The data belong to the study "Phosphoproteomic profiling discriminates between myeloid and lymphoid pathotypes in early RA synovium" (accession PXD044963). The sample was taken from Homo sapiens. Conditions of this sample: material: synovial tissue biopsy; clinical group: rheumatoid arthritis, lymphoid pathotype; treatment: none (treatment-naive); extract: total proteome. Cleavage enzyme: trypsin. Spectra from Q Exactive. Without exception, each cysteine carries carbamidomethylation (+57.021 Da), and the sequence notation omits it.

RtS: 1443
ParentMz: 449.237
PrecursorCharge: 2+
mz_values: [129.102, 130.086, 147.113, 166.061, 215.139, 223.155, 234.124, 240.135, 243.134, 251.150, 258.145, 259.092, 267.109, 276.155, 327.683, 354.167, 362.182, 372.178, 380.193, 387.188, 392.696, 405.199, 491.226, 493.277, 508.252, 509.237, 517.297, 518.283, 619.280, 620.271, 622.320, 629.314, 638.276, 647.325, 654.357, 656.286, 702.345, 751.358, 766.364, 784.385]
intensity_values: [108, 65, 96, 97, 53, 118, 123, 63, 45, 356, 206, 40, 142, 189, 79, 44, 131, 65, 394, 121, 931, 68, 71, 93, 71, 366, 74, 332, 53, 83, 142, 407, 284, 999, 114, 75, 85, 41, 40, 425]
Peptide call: LHELQ[Deamidated]EK
Confidence: 99%
Modifications: deamidation on Q5
Molecular formula: C39H64N10O14
Theoretical neutral mass: 896.4603 Da
Explained intensity: 82%
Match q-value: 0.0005
Protein's organism: Homo sapiens
Observed mass: 896.459 Da
Order taken from the database: none
Marked peaks: y5 (647.325), y6 2+ (392.696), y6 (784.385), y5-H2O (629.314), b3 (380.193), internal-HELQ[Deamidated] (509.237), b2 (251.150), y4 (518.283), y2-H2O (258.145), y2 (276.155), b5 (622.320), internal-HE (267.109), b3-H2O (362.182), y3-H2O (387.188), a2 (223.155), y1-H2O (129.102), y1 (147.113), b4 (493.277), y3 (405.199), internal-ELQ[Deamidated] (372.178), y1-NH3 (130.086), internal-EL-CO (215.139), internal-EL (243.134), internal-ELQ[Deamidated]-H2O (354.167), b6 (751.358), internal-Q[Deamidated]E (259.092)